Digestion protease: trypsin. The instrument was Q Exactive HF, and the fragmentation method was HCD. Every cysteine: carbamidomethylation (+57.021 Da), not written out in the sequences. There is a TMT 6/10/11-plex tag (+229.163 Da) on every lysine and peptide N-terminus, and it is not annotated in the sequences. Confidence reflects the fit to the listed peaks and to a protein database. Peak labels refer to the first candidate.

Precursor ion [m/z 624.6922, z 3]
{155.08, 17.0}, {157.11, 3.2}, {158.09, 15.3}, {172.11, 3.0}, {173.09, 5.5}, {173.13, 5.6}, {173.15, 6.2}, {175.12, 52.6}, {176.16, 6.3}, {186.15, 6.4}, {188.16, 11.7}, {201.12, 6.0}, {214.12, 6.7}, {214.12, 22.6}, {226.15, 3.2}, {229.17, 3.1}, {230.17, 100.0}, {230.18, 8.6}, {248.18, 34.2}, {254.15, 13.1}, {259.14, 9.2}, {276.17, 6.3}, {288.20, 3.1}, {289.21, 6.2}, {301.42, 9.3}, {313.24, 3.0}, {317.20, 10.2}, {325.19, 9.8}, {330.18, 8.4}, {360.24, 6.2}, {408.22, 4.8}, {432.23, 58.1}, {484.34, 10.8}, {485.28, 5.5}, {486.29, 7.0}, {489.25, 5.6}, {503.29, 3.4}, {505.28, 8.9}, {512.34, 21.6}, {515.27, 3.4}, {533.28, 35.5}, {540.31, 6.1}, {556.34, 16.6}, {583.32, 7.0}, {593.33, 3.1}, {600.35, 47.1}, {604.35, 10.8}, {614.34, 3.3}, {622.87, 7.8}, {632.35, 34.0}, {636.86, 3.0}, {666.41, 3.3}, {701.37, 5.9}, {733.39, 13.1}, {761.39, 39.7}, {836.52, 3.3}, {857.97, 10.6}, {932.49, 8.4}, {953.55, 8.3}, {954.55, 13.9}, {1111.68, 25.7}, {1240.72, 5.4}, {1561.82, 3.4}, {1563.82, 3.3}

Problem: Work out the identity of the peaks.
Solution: 155.08: internal PG | 157.11: y1-H2O | 158.09: y1-NH3 | 173.09: internal AT | 173.13: internal TV-CO | 175.12: y1 | 201.12: internal TV | 230.17: cleaved tag | 254.15: internal PGV | 259.14: y2-NH3 | 276.17: y2 | 289.21: a1 | 317.20: b1 | 325.19: internal PGVA | 330.18: y3-NH3 | 432.23: b2 | 485.28: y5-H2O | 503.29: y5 | 505.28: a3 | 512.34: internal PGK | 515.27: b3-H2O | 533.28: b3 | 556.34: y9 2+ | 583.32: y6-NH3 | 600.35: y6 | 604.35: a4 | 614.34: b4-H2O | 632.35: b4 | 636.86: b8 2+ | 666.41: internal PGKPG | 733.39: a5 | 761.39: b5 | 1111.68: y9 | 1240.72: y10

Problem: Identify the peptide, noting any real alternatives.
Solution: SDTVEPGKPGVATR
Est. probability: 99%

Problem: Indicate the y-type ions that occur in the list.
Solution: y1, y2, y5, y6, y9 and y10.

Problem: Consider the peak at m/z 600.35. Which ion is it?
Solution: That peak, m/z 600.35, is y6: the last 6 residues (PGVATR), charge 1+.

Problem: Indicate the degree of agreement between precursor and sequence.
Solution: From the calculated m/z, 624.6912, an error of +1.6 ppm follows.